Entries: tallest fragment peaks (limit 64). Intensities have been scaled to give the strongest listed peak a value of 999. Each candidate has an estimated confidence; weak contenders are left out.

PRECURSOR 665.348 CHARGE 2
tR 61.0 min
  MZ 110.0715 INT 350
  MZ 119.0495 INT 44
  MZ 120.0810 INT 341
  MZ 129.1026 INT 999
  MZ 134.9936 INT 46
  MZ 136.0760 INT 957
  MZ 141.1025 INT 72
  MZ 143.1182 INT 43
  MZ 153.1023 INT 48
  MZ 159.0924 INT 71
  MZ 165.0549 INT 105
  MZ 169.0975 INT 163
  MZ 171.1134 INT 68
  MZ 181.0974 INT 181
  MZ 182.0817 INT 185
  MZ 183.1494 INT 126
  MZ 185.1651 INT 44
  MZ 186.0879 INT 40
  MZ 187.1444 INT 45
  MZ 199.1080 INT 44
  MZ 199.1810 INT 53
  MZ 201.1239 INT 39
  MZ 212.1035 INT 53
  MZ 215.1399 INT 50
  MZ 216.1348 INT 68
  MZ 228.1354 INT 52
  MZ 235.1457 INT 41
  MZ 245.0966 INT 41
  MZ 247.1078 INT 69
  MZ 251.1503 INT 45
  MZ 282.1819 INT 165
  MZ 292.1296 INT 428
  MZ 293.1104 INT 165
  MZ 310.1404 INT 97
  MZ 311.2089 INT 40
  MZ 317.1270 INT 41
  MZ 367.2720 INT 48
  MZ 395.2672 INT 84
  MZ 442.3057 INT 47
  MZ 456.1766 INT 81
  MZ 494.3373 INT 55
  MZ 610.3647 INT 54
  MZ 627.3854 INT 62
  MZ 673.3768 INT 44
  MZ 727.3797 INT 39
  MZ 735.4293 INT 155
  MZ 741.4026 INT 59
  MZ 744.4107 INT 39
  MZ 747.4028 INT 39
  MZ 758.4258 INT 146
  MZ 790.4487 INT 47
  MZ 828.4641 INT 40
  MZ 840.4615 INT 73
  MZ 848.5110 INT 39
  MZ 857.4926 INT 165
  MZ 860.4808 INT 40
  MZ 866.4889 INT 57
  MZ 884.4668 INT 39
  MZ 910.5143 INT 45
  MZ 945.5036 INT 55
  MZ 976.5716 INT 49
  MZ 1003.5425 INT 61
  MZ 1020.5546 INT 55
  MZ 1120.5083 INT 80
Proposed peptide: SKLLANMVYQY
Confidence: almost certain, 98%
Modified residues: none | Formula: C61H96N14O17S | Intensity explained: 38% | Bonds covered: 7 of 10 | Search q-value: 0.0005 | Order taken from the database: S1-K2, A5-N6
Peak annotations:
mz,ion
136.0760,Y immonium
182.0817,y1
199.1080,b2-NH3
216.1348,b2
292.1296,y2-H2O
293.1104,y2-NH3
310.1404,y2
311.2089,b3-H2O
317.1270,internal ANM
442.3057,b4
456.1766,y3-NH3
627.3854,b6
741.4026,b7-NH3
758.4258,b7
840.4615,b8-NH3
857.4926,b8
1020.5546,b9

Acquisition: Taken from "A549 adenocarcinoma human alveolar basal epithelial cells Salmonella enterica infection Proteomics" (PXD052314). Organisms in this study: Escherichia coli and Homo sapiens. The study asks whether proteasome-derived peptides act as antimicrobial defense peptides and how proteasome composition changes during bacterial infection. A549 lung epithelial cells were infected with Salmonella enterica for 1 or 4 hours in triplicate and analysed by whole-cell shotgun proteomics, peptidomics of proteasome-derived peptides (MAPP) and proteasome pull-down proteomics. Sample conditions: strain: A549; material: cells. Digestion: none; peptides measured without protease treatment. The mass spectrometer used was Orbitrap Exploris 480, with HCD as the fragmentation method.